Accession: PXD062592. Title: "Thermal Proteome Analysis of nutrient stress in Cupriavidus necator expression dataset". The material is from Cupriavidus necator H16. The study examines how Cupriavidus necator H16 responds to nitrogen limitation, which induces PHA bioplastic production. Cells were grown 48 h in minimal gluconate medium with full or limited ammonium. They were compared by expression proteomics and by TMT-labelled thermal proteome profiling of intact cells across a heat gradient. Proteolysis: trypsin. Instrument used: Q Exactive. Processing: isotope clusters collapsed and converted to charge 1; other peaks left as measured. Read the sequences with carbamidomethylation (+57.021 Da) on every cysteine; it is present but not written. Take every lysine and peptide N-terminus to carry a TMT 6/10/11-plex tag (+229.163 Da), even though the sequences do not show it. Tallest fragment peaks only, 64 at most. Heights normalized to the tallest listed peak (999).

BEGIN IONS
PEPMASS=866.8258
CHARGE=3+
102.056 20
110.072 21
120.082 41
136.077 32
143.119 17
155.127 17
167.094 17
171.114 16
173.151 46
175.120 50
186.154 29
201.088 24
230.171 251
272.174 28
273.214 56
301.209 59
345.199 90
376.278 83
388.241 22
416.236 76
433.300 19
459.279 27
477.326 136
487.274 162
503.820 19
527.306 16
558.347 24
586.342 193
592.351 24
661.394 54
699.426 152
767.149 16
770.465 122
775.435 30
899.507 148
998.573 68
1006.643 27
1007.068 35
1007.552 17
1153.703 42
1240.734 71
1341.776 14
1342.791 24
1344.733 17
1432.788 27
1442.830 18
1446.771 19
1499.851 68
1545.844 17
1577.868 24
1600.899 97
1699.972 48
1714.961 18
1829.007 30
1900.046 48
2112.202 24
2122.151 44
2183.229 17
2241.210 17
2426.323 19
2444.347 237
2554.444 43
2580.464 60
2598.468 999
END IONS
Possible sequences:
1. DAAVLAEVTGTTSFGKDTK: almost certain, 99%
Formula: C106[13C]12H195N24[15N]3O37
Calculated monoisotopic mass: 2597.4521 Da
Mass error: +1.3 ppm
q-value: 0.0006
Source protein: DNA-directed RNA polymerase subunit beta' (rpoC, Q0K607)
Location: 1159-1177
Protein's organism: Cupriavidus necator
Measured neutral mass: 2597.456 Da
Stretches of unproven order: G15-K16
Explained peaks: 376.28 [y1], 477.33 [y2], 592.35 [y3], 1006.64 [y5], 503.82 [y5^2], 1153.70 [y6], 1240.73 [y7], 1341.78 [y8], 1442.83 [y9], 1499.85 [y10], 1600.90 [y11], 1699.97 [y12], 1829.01 [y13], 1900.05 [y14], 1007.07 [y15^2], 2112.20 [y16], 2183.23 [y17], 345.20 [b1], 416.24 [b2], 487.27 [b3], 586.34 [b4], 699.43 [b5], 770.47 [b6], 899.51 [b7], 998.57 [b8], 2122.15 [b17], 388.24 [a2], 459.28 [a3], 558.35 [a4], 2598.47 [p], 143.12 [internal AV-CO], 171.11 [internal AV], 201.09 [internal AE], 102.06 [E immonium], 120.08 [F immonium], 230.17 [intact tag]